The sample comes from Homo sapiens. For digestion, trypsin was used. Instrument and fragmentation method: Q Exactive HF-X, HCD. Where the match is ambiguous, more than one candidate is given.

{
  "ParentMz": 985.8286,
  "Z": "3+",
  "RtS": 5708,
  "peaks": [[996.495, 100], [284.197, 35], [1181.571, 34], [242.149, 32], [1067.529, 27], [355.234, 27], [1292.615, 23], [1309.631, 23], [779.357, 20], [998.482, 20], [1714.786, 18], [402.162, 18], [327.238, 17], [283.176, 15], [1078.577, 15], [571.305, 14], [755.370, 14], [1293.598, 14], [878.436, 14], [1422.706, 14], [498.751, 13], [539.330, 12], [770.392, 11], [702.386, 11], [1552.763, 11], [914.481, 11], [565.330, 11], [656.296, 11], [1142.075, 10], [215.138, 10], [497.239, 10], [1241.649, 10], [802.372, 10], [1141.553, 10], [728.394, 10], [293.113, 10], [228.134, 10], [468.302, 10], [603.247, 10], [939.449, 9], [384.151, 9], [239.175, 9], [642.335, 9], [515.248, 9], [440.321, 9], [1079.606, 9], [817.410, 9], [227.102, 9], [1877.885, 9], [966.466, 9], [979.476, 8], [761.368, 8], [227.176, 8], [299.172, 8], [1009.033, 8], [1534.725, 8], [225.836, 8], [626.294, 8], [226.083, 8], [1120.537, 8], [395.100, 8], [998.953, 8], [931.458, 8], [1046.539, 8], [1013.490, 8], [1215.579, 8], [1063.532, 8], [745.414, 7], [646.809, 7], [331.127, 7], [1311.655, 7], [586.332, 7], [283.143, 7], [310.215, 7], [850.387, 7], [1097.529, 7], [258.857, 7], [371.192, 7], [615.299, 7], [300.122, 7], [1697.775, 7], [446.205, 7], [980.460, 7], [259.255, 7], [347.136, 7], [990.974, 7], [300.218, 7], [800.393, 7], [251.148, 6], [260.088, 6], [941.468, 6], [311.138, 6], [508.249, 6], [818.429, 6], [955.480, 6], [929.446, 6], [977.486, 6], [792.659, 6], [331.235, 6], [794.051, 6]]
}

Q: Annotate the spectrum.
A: 331.235 [y3], 571.305 [y5], 642.335 [y6], 770.392 [y7], 996.495 [y9], 498.751 [y9^2], 1067.529 [y10], 1181.571 [y11], 1309.631 [y12], 1422.706 [y13], 1877.885 [y16], 939.449 [y16^2], 284.197 [b3], 355.234 [b4], 745.414 [b7], 1078.577 [b10], 1241.649 [b11], 979.476 [y9-NH3], 1292.615 [y12-NH3], 646.809 [y12-NH3^2], 1534.725 [y14-NH3], 1697.775 [y15-NH3], 1097.529 [y19-NH3^2], 565.330 [b6-NH3], 728.394 [b7-NH3], 914.481 [b9-NH3], 327.238 [a4], 242.149 [internal-GLA], 299.172 [internal-ALN], 371.192 [internal-EIQ], 497.239 [internal-YSVF], 603.247 [internal-FYYE]

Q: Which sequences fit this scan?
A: LGLALNYSVFYYEIQNAPEQACHLAK (confidence 99%)

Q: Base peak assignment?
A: The annotation at m/z 996.495 is y9, which stands for the last 9 residues (PEQACHLAK), charge 1+.

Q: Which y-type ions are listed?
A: y3, y5, y6, y7, y9, y10, y11, y12, y13 and y16.